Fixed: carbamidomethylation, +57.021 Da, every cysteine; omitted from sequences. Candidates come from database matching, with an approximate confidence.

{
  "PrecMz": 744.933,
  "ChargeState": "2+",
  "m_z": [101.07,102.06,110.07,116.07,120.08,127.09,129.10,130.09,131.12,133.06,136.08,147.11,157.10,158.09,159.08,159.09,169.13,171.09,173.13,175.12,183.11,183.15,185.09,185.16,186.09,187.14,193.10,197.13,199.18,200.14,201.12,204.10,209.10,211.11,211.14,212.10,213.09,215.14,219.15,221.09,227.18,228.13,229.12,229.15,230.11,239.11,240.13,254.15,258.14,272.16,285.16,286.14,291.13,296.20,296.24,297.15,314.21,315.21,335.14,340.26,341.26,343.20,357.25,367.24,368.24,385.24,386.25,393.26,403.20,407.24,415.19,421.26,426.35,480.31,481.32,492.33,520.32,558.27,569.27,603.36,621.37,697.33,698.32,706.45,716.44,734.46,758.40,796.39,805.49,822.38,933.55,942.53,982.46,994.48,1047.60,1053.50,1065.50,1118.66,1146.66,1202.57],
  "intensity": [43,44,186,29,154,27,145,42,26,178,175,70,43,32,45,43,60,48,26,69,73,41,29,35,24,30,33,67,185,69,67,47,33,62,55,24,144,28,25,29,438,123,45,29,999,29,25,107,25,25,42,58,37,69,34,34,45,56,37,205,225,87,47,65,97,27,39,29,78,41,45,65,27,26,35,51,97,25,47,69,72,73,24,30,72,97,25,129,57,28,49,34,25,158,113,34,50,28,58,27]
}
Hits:
#1 LLGHVTIAQGGVLPN 99%
Calculated monoisotopic mass: 1487.8460 Da; Explained intensity: 45%; Source protein: Histone H2A (hh2a, Q8X132); Location: 99-113; Organism: Neurospora crassa; Observed mass: 1487.851 Da; Peptide ends: one end was not made by the enzyme; Order not shown by the fragments: G3-H4
Peak assignments: 101.07: Imm-Q; 110.07: Imm-H; 133.06: y_1; 199.18: a_2; 212.10: y_2-18; 213.09: y_2-17; 227.18: b_2; 230.11: y_2; 296.20: internal VTI-18; 314.21: internal VTI; 343.20: y_3; 367.24: internal GVLP; 385.24: internal VTIA; 393.26: a_4; 407.24: internal LGHV; 421.26: b_4; 492.33: a_5; 520.32: b_5; 603.36: b_6-18; 621.37: b_6; 716.44: b_7-18; 734.46: b_7; 805.49: b_8; 933.55: b_9; 1047.60: b_11; 1118.66: a_12; 1146.66: b_12

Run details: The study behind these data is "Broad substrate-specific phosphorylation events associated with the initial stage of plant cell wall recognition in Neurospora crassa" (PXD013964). Sample: Neurospora crassa. Sample conditions: strain: FGSC 2489; genotype: wild type; medium: Vogel's salts, pre-grown on 2% sucrose; treatment: glucomannodextrins; dose: 2 mM; time: 2 minute. Proteolysis: trypsin. Acquired on Q Exactive.